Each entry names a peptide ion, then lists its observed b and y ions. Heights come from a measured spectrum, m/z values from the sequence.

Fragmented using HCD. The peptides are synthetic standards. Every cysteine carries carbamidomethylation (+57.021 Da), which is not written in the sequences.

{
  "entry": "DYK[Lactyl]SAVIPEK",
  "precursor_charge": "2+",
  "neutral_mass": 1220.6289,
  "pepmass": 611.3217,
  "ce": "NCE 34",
  "data": [[373.208, 1000, "y3"], [743.430, 348, "y7"], [479.214, 255, "b3"], [147.113, 142, "y1"], [943.546, 125, "y8"], [486.292, 112, "y4"], [656.398, 85, "y6"], [276.155, 52, "y2"], [279.098, 43, "b2"], [472.277, 42, "y8++"], [585.361, 41, "y5"], [736.351, 41, "b6"], [637.283, 18, "b5"], [566.246, 15, "b4"]]
}

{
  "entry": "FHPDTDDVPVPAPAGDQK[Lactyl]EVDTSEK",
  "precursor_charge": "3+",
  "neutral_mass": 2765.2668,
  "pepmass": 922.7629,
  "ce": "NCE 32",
  "data": [[738.347, 1000, "y13++"], [927.384, 891, "b8"], [464.235, 379, "y4"], [822.392, 379, "y15++"], [1123.505, 320, "b10"], [1475.686, 262, "y13"], [828.316, 254, "b7"], [363.187, 199, "y3"], [579.262, 185, "y5"], [285.135, 164, "b2"], [807.373, 134, "y7"], [147.113, 131, "y1"], [512.722, 125, "b9++"], [678.330, 115, "y6"], [1291.595, 99, "b12"], [276.155, 97, "y2"], [1307.596, 95, "y11"], [1007.489, 91, "y8"], [980.458, 76, "b18++"], [1643.776, 57, "y15"], [654.302, 47, "y11++"], [1024.437, 46, "b9"], [773.865, 44, "y14++"], [1546.723, 37, "y14"], [689.820, 35, "y12++"], [1378.633, 33, "y12"], [880.400, 22, "b17++"], [730.346, 20, "b14++"], [504.248, 20, "y8++"], [713.289, 20, "b6"], [357.148, 16, "b6++"], [920.452, 10, "y17++"], [1250.575, 10, "y10"], [182.097, 4, "y3++"]]
}

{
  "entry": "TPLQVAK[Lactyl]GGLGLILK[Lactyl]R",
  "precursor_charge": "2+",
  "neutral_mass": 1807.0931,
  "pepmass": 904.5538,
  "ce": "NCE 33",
  "data": [[1269.789, 1000, "y11"], [998.636, 858, "y9"], [1368.857, 531, "y12"], [1198.752, 500, "y10"], [440.250, 374, "b4"], [1496.916, 211, "y13"], [941.614, 195, "y8"], [312.192, 169, "b3"], [771.509, 164, "y6"], [199.108, 156, "b2"], [175.119, 130, "y1"], [539.319, 123, "b5"], [1610.000, 116, "y14"], [488.319, 109, "y3"], [375.235, 69, "y2"], [601.403, 66, "y4"], [610.356, 65, "b6"], [884.593, 55, "y7"], [714.487, 30, "y5"], [810.472, 22, "b7"], [854.030, 9, "y15++"], [924.515, 8, "b9"], [1207.704, 7, "b12"], [599.880, 7, "y10++"], [867.493, 7, "b8"], [1094.620, 6, "b11"], [1037.599, 4, "b10"]]
}

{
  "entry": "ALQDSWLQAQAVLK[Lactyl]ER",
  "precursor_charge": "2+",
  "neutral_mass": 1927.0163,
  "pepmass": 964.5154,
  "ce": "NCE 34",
  "data": [[175.119, 1000, "y1"], [1114.621, 707, "y9"], [1227.706, 612, "y10"], [986.563, 492, "y8"], [617.362, 253, "y4"], [1413.785, 242, "y11"], [915.526, 235, "y7"], [787.467, 211, "y6"], [185.128, 193, "b2"], [1615.844, 158, "y13"], [304.162, 150, "y2"], [504.278, 141, "y3"], [313.187, 100, "b3"]]
}

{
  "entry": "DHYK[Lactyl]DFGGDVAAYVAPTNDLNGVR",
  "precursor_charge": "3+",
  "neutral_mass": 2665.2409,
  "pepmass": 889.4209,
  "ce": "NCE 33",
  "data": [[985.506, 1000, "y9"], [1056.543, 556, "y10"], [1107.438, 511, "b9"], [1348.580, 242, "b12"], [1155.612, 208, "y11"], [603.757, 174, "b10++"], [554.223, 154, "b9++"], [639.275, 145, "b11++"], [558.336, 138, "y5"], [493.257, 135, "y9++"], [1206.506, 128, "b10"], [1277.543, 128, "b11"], [175.119, 127, "y1"], [878.368, 109, "b6"], [1318.675, 99, "y12"], [888.453, 93, "y8"], [787.406, 85, "y7"], [731.299, 76, "b5"], [616.273, 60, "b4"], [674.794, 56, "b12++"], [968.482, 52, "y19++"], [1511.644, 46, "b13"], [673.363, 39, "y6"], [445.252, 38, "y4"], [992.411, 38, "b8"], [528.775, 37, "y10++"], [1389.712, 36, "y13"], [935.389, 35, "b7"], [468.198, 33, "b7++"], [416.156, 30, "b3"], [331.209, 28, "y3"], [253.093, 25, "b2"], [1460.749, 16, "y14"], [274.187, 16, "y2"], [1610.712, 15, "b14"], [496.709, 15, "b8++"]]
}

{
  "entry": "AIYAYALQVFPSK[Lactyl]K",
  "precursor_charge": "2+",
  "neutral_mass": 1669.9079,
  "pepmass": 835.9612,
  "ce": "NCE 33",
  "data": [[531.314, 1000, "y4"], [678.382, 453, "y5"], [348.192, 334, "b3"], [1018.593, 227, "y8"], [1252.694, 207, "y10"], [419.229, 205, "b4"], [1089.630, 189, "y9"], [185.128, 167, "b2"], [777.451, 163, "y6"], [434.261, 137, "y3"], [347.229, 134, "y2"], [653.329, 133, "b6"], [905.509, 128, "y7"], [582.292, 78, "b5"], [1323.731, 72, "y11"], [147.113, 70, "y1"]]
}

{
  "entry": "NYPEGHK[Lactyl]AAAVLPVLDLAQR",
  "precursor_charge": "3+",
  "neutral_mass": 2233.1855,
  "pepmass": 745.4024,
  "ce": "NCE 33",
  "data": [[911.531, 1000, "y8"], [1111.517, 218, "b10"], [715.410, 215, "y6"], [487.299, 151, "y4"], [1210.585, 148, "b11"], [456.269, 147, "y8++"], [602.326, 110, "y5"], [1024.615, 108, "y9"], [175.119, 105, "y1"], [814.478, 102, "y7"], [556.262, 90, "b10++"], [278.114, 75, "b2"], [520.743, 74, "b9++"], [1323.669, 64, "b12"], [1040.480, 60, "b9"], [303.178, 49, "y2"], [969.442, 37, "b8"], [898.405, 37, "b7"], [979.047, 35, "y18++"], [374.215, 34, "y3"], [1123.683, 31, "y10"], [1336.795, 27, "y13"], [512.811, 26, "y9++"], [1194.720, 24, "y11"], [605.796, 18, "b11++"], [485.225, 16, "b8++"], [1265.758, 16, "y12"], [698.289, 15, "b6"], [375.166, 14, "b3"], [1536.911, 9, "y14"]]
}

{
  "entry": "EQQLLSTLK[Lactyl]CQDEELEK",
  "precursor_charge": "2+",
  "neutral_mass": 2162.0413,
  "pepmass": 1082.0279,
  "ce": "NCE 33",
  "data": [[276.155, 1000, "y2"], [147.113, 619, "y1"], [258.108, 312, "b2"], [386.167, 302, "b3"], [647.325, 216, "y5"]]
}